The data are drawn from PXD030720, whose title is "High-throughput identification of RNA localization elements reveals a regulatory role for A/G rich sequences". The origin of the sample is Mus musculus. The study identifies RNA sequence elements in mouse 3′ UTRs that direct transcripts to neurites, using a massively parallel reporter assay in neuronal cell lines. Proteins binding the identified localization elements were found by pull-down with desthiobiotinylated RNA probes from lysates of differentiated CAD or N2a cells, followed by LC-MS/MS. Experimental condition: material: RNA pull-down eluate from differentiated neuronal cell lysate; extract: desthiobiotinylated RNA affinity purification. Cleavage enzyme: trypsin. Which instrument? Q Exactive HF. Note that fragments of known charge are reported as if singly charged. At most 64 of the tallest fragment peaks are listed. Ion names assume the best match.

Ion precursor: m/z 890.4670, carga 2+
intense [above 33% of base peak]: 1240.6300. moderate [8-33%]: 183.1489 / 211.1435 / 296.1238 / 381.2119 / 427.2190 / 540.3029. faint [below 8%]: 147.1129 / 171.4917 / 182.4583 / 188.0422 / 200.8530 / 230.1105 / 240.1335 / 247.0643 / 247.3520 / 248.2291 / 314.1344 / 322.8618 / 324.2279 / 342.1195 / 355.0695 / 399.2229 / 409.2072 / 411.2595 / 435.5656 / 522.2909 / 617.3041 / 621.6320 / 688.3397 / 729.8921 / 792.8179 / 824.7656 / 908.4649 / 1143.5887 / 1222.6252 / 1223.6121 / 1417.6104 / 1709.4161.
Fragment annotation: y5 617.30, y6 +A 688.34, y11 1143.59, y12 +P 1240.63, b3 +ESP 314.13, b4 +L 427.22, b5 +L 540.30, y12-H2O 1222.63, y12-NH3 1223.61, b3-H2O 296.12, b4-H2O 409.21, b5-H2O 522.29, a4 399.22, internal PL-CO 183.15, internal PL 211.14, internal PAA 240.13, internal PLL 324.23, internal SPLL 411.26
Interpretation: ESPLLPAAAELAFHTVN
P(correct): 90%
Chemical formula: C81H126N20O25
Intensity explained: 80%
Cleavages seen: 6 of 16
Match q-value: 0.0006
Protein: DnaJ heat shock protein family (Hsp40) member C13 (Dnajc13, D4AFX7)
Residues: 1420-1436
Precursor neutral mass: 1778.919 Da
Specificity: one end was not made by the enzyme
Order not fixed by the main ion series: E1-P3, A7-L11, F13-N17